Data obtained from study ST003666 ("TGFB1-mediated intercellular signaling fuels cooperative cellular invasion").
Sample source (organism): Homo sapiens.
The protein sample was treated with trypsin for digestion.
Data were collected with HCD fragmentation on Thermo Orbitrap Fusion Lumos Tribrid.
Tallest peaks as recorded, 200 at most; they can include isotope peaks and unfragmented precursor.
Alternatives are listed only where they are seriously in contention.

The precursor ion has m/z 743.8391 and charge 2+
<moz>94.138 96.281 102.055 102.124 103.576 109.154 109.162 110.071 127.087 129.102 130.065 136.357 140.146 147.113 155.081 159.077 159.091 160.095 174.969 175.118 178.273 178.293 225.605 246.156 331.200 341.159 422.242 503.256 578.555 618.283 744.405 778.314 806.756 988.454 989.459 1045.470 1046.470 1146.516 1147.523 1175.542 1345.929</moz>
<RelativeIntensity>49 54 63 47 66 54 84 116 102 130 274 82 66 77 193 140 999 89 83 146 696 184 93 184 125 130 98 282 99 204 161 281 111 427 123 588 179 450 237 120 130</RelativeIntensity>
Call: PGWTGPLC(+57.02)DQEAR (confidence 99%)
Formula: C63H95N19O21S | Theoretical neutral mass: 1485.6671 Da | Precursor mass error: -2.3 ppm | Intensity explained: 62% | Bonds covered: 9 of 12 | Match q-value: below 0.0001 | Residues whose order the peaks leave open: P1-G2, P6-L7, Q10-E11
Explained peaks:
m/z 175.118: y1
m/z 246.156: y2
m/z 503.256: y4
m/z 618.283: y5
m/z 778.314: y6
m/z 988.454: y8
m/z 1045.470: y9
m/z 1146.516: y10
m/z 155.081: b2
m/z 341.159: b3
m/z 127.087: a2
m/z 159.077: TG internal
m/z 102.055: E immonium
m/z 159.091: W immonium
m/z 160.095: W immonium iso1
m/z 989.459: y8 iso1
m/z 1046.470: y9 iso1
m/z 1147.523: y10 iso1